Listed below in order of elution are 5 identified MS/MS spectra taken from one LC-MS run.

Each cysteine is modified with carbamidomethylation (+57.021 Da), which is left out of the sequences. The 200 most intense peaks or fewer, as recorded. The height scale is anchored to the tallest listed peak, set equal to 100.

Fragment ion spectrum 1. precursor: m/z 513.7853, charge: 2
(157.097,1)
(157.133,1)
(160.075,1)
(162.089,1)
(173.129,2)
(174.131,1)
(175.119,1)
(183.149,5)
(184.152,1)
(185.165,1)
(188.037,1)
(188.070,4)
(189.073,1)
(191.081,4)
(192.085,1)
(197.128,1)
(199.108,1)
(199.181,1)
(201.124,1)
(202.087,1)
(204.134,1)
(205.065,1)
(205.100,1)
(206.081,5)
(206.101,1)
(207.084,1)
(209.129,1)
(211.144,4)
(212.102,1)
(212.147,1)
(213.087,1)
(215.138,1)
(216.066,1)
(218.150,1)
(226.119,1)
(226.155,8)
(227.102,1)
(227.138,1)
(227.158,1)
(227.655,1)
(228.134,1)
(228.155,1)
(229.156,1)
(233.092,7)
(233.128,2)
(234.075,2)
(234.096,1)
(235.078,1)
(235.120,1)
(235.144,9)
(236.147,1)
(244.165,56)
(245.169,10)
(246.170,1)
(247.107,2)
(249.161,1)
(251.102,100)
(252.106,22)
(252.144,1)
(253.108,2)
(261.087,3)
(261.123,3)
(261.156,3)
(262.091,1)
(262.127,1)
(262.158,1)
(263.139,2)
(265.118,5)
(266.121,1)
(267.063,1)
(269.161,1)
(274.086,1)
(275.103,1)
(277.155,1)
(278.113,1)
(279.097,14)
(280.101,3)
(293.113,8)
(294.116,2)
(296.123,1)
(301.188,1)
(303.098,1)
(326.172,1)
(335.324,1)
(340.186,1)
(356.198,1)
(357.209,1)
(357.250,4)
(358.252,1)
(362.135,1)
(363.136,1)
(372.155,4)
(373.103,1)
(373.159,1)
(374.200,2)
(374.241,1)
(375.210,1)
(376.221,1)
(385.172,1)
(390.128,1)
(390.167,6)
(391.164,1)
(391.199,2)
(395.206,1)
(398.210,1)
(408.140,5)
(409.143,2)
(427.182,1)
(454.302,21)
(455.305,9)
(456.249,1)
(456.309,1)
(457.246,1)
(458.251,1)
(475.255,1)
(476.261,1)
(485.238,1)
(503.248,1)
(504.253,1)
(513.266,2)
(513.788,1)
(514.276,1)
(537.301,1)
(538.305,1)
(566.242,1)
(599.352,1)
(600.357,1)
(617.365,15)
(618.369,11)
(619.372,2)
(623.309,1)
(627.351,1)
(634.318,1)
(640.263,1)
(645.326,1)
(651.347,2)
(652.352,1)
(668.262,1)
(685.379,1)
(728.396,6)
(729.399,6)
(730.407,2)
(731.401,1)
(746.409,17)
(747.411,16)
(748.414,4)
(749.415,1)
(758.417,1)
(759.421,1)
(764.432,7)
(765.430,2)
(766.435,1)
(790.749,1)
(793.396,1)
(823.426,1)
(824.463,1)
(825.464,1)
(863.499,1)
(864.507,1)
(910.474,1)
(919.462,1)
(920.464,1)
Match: YVINYLNK
Estimated confidence: 90%
Modifications: none
Theoretical neutral mass: 1025.5546 Da
Error: +1.4 ppm
What each peak is:
235.144	a2
236.147	a2 M+1
261.156	y2
262.158	y2 M+1
263.139	b2
269.161	y4++
326.172	y5++
357.209	y3-NH3
374.200	y6-NH3++
374.241	y3
376.221	b3
513.788	p++
537.301	y4
538.305	y4 M+1
634.318	y5-NH3
651.347	y5
652.352	y5 M+1
764.432	y6
765.430	y6 M+1
766.435	y6 M+2
863.499	y7
864.507	y7 M+1
Another precursor seems to contribute: DYEYPLPK (2+), giving y2 244.165, b2 279.097, y3 357.250, b3 408.140, y4 454.302, y5 617.365, y6 746.409

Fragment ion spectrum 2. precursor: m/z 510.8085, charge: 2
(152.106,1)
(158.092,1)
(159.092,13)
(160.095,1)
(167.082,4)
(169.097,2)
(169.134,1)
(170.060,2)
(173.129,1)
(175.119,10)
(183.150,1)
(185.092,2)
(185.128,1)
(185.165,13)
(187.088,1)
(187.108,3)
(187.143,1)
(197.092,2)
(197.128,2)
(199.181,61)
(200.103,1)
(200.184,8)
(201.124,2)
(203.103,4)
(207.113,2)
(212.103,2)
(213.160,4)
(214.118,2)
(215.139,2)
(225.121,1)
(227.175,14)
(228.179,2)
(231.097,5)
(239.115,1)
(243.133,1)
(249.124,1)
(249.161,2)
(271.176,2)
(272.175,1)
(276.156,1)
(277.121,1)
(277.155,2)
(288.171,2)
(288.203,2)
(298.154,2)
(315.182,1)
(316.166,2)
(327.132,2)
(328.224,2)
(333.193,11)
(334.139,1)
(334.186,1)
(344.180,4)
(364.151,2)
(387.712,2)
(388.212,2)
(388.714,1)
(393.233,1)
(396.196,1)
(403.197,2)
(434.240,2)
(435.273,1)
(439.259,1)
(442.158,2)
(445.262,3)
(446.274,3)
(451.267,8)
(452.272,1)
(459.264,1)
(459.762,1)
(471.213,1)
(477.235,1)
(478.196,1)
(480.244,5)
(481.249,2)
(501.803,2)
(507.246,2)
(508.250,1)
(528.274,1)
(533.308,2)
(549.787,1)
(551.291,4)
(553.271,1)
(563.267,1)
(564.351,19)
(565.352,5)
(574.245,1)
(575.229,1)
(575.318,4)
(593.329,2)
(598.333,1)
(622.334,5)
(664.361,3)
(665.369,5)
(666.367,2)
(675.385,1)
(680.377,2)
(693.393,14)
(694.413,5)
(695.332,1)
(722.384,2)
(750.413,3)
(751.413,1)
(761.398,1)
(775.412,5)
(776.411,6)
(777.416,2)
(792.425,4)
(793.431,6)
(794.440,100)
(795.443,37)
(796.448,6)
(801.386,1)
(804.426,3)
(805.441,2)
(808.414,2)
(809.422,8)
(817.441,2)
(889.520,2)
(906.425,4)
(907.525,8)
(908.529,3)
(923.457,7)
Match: LITELYIR
Estimated confidence: 99%
Modifications: none
Theoretical neutral mass: 1019.6015 Da
Error: +0.9 ppm
What each peak is:
158.092	y1-NH3
175.119	y1
187.143	int. IT-CO
197.128	int. IT-H2O
199.181	a2
200.184	a2 M+1
203.103	int. TE-CO
215.139	int. IT
225.121	int. EL-H2O
227.175	b2
228.179	b2 M+1
231.097	int. TE
243.133	int. EL
249.161	int. LY-CO
271.176	y2-NH3
277.155	int. LY
288.203	y2
328.224	b3
344.180	int. ITE
434.240	y3-NH3
439.259	b4-H2O
445.262	y7-H2O++
451.267	y3
452.272	y3 M+1
501.803	p-H2O++
507.246	int. TELY
508.250	int. TELY M+1
564.351	y4
565.352	y4 M+1
675.385	y5-H2O
693.393	y5
794.440	y6
795.443	y6 M+1
796.448	y6 M+2
889.520	y7-H2O
907.525	y7
908.529	y7 M+1

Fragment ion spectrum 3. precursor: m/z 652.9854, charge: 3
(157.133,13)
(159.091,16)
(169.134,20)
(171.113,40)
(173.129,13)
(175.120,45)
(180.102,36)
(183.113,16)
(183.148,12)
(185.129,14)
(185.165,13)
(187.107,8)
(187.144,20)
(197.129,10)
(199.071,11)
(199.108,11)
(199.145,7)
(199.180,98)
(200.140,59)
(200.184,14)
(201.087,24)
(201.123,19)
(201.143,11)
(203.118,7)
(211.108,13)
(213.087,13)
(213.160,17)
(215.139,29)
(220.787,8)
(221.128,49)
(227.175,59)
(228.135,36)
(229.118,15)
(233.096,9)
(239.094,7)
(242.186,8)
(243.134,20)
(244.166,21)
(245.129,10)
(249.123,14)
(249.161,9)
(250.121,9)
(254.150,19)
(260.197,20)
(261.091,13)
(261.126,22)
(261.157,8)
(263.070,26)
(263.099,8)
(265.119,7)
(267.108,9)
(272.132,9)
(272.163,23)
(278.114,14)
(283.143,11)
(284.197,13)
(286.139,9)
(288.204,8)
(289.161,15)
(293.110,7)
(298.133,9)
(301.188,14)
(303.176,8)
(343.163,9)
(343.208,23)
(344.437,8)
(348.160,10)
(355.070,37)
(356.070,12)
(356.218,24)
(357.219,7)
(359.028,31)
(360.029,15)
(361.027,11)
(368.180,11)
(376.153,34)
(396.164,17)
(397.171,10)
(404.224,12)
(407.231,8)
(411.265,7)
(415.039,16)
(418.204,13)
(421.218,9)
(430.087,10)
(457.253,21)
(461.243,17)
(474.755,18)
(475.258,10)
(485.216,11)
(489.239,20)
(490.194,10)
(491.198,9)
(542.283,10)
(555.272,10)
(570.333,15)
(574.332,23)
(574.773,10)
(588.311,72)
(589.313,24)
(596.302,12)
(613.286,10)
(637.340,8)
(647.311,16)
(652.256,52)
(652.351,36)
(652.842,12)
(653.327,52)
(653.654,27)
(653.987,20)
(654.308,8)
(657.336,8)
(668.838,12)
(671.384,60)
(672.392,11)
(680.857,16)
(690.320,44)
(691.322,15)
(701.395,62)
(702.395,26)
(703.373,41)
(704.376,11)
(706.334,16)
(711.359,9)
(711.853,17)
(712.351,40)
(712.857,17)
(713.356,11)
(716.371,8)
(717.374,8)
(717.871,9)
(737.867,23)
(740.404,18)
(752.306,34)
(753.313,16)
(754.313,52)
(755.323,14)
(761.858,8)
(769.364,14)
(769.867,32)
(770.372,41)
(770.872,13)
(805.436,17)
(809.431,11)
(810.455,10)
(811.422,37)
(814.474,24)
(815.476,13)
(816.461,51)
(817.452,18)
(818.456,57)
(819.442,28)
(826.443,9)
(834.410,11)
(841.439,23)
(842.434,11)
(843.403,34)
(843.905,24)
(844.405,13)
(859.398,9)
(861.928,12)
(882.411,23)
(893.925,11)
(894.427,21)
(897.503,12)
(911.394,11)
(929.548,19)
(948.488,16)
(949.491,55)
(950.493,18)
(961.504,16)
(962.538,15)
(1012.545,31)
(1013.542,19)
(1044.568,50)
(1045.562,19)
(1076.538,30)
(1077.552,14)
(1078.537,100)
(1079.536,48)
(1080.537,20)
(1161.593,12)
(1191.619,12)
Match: GLTFDSGGLNIKPGDYM[+15.9949]R
Estimated confidence: 99%
Modifications: oxidation on M17
Theoretical neutral mass: 1955.9411 Da
Error: -3.4 ppm
What each peak is:
171.113	b2
175.120	y1
244.166	a3
254.150	b3-H2O
272.163	b3
421.218	y3-CH4SO
485.216	y3
489.239	y8-H2O++
555.272	y9++
647.311	p-NH3+++
668.838	y12++
690.320	y6-CH4SO
691.322	y6-CH4SO M+1
712.351	y13++
712.857	y13++ M+1
713.356	y13++ M+2
737.867	y14-CH4SO++
754.313	y6
755.323	y6 M+1
769.867	y14++
770.372	y14++ M+1
770.872	y14++ M+2
834.410	y15-H2O++
843.403	y15++
843.905	y15++ M+1
844.405	y15++ M+2
861.928	y16-CH4SO++
882.411	y7
893.925	y16++
894.427	y16++ M+1

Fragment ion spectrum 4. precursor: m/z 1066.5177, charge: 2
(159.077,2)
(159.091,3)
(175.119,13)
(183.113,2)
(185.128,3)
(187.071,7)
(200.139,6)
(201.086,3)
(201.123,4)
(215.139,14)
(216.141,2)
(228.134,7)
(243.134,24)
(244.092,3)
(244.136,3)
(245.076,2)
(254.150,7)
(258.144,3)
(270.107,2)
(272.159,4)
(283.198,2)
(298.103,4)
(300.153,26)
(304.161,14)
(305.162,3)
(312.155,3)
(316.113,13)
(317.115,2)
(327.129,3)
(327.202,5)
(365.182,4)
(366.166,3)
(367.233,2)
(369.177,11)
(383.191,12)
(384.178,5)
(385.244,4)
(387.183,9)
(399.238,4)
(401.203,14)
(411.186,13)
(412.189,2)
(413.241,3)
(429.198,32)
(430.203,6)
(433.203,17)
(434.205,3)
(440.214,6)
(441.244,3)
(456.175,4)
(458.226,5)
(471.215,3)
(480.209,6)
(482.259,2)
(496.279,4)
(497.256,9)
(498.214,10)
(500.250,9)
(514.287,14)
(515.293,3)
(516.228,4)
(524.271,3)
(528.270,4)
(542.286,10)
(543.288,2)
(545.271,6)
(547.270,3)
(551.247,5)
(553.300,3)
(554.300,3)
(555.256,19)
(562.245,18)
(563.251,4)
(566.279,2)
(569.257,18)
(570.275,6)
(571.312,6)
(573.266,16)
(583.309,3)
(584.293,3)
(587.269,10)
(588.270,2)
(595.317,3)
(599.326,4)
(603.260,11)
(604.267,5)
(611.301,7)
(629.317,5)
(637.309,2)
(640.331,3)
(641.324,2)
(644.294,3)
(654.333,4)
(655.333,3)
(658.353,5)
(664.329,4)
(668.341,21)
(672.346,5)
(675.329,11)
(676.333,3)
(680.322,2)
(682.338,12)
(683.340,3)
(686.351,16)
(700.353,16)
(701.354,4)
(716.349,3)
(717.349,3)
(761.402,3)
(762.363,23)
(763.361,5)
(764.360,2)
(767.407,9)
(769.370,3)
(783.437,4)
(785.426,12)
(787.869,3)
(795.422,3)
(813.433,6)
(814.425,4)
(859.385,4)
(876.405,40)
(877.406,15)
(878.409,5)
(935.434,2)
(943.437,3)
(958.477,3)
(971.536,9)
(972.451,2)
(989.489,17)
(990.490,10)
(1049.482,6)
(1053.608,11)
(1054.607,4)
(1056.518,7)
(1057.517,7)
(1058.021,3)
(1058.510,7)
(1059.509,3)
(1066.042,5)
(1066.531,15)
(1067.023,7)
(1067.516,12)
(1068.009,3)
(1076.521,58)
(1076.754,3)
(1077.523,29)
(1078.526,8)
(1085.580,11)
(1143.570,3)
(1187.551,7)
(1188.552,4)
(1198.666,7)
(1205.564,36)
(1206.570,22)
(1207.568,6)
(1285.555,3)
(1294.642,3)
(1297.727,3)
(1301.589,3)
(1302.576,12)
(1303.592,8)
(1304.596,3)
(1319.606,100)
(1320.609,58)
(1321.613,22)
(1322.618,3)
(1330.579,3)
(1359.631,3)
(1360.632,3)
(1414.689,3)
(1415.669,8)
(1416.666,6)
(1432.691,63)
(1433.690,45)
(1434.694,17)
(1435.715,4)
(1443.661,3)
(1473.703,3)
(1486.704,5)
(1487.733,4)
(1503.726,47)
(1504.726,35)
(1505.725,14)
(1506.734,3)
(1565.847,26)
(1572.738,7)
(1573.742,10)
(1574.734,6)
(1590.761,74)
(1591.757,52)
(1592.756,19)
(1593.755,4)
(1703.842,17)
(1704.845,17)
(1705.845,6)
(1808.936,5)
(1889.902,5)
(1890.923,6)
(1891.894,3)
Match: LEGELSALNESINSLEEER
Estimated confidence: 99%
Modifications: none
Theoretical neutral mass: 2131.0281 Da
Error: -3.4 ppm
What each peak is:
159.077	int. SA
175.119	y1
183.113	int. LS-H2O
185.128	int. AL
187.071	int. EG
200.139	int. LN-CO
201.123	int. LS
215.139	a2
216.141	a2 M+1
228.134	int. LN
243.134	b2
244.092	int. NE
244.136	b2 M+1
272.159	a3
298.103	int. EGE-H2O
300.153	b3
304.161	y2
305.162	y2 M+1
316.113	int. EGE
317.115	int. EGE M+1
385.244	int. LSAL
401.203	a4
411.186	b4-H2O
412.189	b4-H2O M+1
429.198	b4
430.203	b4 M+1
433.203	y3
434.205	y3 M+1
514.287	a5
515.293	a5 M+1
524.271	b5-H2O
542.286	b5
543.288	b5 M+1
562.245	y4
563.251	y4 M+1
611.301	b6-H2O
629.317	b6
675.329	y5
676.333	y5 M+1
682.338	b7-H2O
683.340	b7-H2O M+1
700.353	b7
701.354	b7 M+1
762.363	y6
763.361	y6 M+1
764.360	y6 M+2
795.422	b8-H2O
813.433	b8
859.385	y7-NH3
876.405	y7
877.406	y7 M+1
878.409	y7 M+2
989.489	y8
990.490	y8 M+1
1056.518	b10
1057.517	p-H2O++
1058.021	p-H2O++ M+1
1058.510	y9-H2O
1059.509	y9-H2O M+1
1076.521	y9
1077.523	y9 M+1
1078.526	y9 M+2
1187.551	y10-H2O
1188.552	y10-H2O M+1
1205.564	y10
1206.570	y10 M+1
1207.568	y10 M+2
1301.589	y11-H2O
1302.576	y11-NH3
1319.606	y11
1320.609	y11 M+1
1321.613	y11 M+2
1322.618	y11 M+3
1414.689	y12-H2O
1415.669	y12-NH3
1416.666	y12-NH3 M+1
1432.691	y12
1433.690	y12 M+1
1434.694	y12 M+2
1486.704	y13-NH3
1503.726	y13
1504.726	y13 M+1
1505.725	y13 M+2
1506.734	y13 M+3
1572.738	y14-H2O
1573.742	y14-NH3
1574.734	y14-NH3 M+1
1590.761	y14
1591.757	y14 M+1
1592.756	y14 M+2
1593.755	y14 M+3
1703.842	y15
1704.845	y15 M+1
1705.845	y15 M+2
1889.902	y17

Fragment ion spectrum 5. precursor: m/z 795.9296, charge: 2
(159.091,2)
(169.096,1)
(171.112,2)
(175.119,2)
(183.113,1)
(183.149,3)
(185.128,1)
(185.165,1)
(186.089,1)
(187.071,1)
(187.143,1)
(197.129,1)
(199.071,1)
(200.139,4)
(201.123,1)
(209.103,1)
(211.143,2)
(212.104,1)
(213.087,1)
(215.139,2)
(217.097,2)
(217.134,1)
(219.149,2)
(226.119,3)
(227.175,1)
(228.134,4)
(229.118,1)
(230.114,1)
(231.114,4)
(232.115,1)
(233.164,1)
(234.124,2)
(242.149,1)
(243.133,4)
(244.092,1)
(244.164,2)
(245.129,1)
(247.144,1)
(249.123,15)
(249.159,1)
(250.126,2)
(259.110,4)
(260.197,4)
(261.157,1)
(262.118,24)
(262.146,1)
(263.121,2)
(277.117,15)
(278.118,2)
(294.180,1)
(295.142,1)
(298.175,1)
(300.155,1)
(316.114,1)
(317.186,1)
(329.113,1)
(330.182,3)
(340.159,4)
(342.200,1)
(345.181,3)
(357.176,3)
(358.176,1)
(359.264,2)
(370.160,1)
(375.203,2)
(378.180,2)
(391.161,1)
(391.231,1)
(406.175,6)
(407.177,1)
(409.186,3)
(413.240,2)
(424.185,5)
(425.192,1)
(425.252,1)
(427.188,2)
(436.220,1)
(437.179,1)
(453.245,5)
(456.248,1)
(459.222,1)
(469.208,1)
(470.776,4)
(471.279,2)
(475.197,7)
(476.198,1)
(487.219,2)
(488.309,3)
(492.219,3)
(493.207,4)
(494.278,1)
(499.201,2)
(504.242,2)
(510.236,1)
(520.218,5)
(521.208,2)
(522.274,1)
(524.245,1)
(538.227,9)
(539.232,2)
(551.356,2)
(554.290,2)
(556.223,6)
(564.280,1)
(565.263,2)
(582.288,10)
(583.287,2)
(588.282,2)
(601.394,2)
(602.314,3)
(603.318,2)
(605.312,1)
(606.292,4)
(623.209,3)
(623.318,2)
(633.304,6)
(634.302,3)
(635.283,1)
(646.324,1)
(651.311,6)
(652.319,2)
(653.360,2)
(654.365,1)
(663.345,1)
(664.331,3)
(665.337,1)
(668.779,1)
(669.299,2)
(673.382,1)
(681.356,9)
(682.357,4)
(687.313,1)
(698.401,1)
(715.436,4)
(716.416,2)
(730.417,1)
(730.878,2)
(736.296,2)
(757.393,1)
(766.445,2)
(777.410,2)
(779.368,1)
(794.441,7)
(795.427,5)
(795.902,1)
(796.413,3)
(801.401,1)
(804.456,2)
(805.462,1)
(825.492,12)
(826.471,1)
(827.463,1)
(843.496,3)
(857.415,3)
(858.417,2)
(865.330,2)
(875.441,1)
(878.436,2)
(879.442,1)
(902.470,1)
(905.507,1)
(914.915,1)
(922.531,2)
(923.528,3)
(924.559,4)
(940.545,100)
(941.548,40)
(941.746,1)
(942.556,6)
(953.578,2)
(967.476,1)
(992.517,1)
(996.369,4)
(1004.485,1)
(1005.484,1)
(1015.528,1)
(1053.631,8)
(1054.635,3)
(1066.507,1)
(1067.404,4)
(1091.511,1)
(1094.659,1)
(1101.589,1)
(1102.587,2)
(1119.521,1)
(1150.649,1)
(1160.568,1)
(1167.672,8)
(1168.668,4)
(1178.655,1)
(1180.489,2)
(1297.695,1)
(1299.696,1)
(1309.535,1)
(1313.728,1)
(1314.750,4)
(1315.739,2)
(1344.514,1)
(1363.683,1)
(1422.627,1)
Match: EFFNIPQNLEVLK
Estimated confidence: 99%
Modifications: none
Theoretical neutral mass: 1589.8453 Da
Error: -0.4 ppm
What each peak is:
183.149	int. IP-CO
200.139	int. NI-CO
201.123	int. EV-CO
211.143	int. IP
215.139	int. LE-CO
226.119	int. PQ
228.134	int. NI
229.118	int. EV
234.124	int. FN-CO
243.133	int. LE
249.123	a2
250.126	a2 M+1
259.110	b2-H2O
260.197	y2
262.118	int. FN
263.121	int. FN M+1
277.117	b2
278.118	b2 M+1
295.142	int. FF
340.159	int. PQN
342.200	int. LEV
357.176	int. NLE
358.176	int. NLE M+1
359.264	y3
375.203	int. FNI
406.175	b3-H2O
407.177	b3-H2O M+1
409.186	int. FFN
413.240	y7-H2O++
424.185	b3
425.192	b3 M+1
453.245	int. NIPQ
456.248	int. NLEV
470.776	y8++
471.279	y8++ M+1
488.309	y4
510.236	a4
520.218	b4-H2O
521.208	b4-NH3
522.274	int. FFNI
538.227	b4
539.232	b4 M+1
582.288	int. PQNLE
583.287	int. PQNLE M+1
601.394	y5
623.318	a5
633.304	b5-H2O
651.311	b5
652.319	b5 M+1
681.356	int. PQNLEV
682.357	int. PQNLEV M+1
698.401	y6-NH3
715.436	y6
825.492	y7-H2O
826.471	y7-NH3
843.496	y7
922.531	y8-H2O
923.528	y8-NH3
940.545	y8
941.548	y8 M+1
942.556	y8 M+2
1053.631	y9
1054.635	y9 M+1
1150.649	y10-NH3
1167.672	y10
1168.668	y10 M+1
1297.695	y11-NH3
1314.750	y11

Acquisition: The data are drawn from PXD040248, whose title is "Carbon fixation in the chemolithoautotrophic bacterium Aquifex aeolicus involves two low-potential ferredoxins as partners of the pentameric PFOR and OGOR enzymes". This one is from Aquifex aeolicus. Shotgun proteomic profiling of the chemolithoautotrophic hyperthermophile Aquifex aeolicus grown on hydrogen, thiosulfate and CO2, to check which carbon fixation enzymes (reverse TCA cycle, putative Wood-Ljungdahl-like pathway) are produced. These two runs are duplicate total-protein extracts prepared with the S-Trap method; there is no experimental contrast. The proteins were cleaved with trypsin. Instrument: Q Exactive (fragmentation by HCD).